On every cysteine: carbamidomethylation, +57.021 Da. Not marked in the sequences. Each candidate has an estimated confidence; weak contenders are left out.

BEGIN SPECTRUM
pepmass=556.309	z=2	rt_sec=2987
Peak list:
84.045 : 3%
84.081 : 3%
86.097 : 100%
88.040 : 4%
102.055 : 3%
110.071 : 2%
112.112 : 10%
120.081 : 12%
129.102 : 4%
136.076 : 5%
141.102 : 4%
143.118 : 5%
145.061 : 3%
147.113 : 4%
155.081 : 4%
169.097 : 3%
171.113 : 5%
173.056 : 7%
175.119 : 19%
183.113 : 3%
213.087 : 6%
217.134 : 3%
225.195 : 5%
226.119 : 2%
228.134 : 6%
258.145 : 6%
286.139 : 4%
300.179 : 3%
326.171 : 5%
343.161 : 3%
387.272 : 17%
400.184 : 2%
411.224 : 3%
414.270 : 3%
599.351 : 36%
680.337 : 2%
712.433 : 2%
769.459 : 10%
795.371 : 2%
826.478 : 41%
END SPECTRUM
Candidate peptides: {"DGLGGLPDLVR": "high, 99%"}
Mods: none
Molecular formula: C48H82N14O16
Calculated mass: 1110.6033 Da
Share of listed intensity explained: 78%
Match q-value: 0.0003
Neutral mass: 1110.603 Da
Stretches of unproven order: D1-G2, P7-D8, L9-V10
Ion assignments:
86.097,immonium L/I
826.478,y8
599.351,y5
175.119,y1
387.272,y3
769.459,y7
173.056,b2
213.087,int PD
258.145,a3
228.134,int GLG
171.113,int GL
143.118,int GL-CO
326.171,int LPD
286.139,b3
88.040,a1
300.179,y5 2+
343.161,b4
145.061,a2
400.184,b5
712.433,y6

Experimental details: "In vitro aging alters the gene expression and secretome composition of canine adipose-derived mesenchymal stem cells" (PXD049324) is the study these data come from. Sample from Canis lupus familiaris. Sample details: strain: adipose-derived mesenchymal stem cells; material: secretome (conditioned culture medium); health: healthy donor; medium: serum-free DMEM low glucose, 48 h; extract: TCA/deoxycholate protein precipitation, trypsin digest. Enzyme used for proteolysis: trypsin. Acquisition was done on Q Exactive Plus.